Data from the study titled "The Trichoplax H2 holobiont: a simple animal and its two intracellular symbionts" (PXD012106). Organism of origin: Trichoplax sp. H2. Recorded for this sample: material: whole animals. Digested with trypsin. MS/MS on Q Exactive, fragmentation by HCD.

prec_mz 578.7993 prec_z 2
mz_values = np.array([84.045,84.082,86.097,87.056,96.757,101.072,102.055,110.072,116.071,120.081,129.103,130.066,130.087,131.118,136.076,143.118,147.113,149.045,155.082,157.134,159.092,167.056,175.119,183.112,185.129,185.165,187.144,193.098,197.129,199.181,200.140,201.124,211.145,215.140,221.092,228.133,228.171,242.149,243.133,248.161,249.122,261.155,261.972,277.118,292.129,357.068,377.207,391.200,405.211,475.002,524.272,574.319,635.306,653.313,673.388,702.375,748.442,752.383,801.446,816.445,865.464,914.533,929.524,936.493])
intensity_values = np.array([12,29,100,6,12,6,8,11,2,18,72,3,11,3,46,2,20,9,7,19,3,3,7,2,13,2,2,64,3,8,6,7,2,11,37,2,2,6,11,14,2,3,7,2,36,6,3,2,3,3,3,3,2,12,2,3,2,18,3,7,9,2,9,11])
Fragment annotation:
y1: 147.113
y2: 248.161
y3: 377.207
y4: 524.272
y5: 653.313
y6: 752.383
y7: 865.464
y8: 936.493
b2: 221.092
b3: 292.129
b4: 405.211
y1-H2O: 129.103
y1-NH3: 130.087
y5-H2O: 635.306
a2: 193.098
int AL-CO: 157.134
int AL: 185.129
int EF-CO: 249.122
int EF: 277.118
immonium E-H2O: 84.045
immonium K-NH3: 84.082
immonium L/I: 86.097
immonium E: 102.055
immonium F: 120.081
immonium Y: 136.076
Peptide call: GYALVEFETK (prob. 0.99)
Molecular formula: C54H81N11O17 | Calculated monoisotopic mass: 1155.5812 Da | Share of listed intensity explained: 75% | Bond coverage: 8 of 9 | Order taken from the database: G1-Y2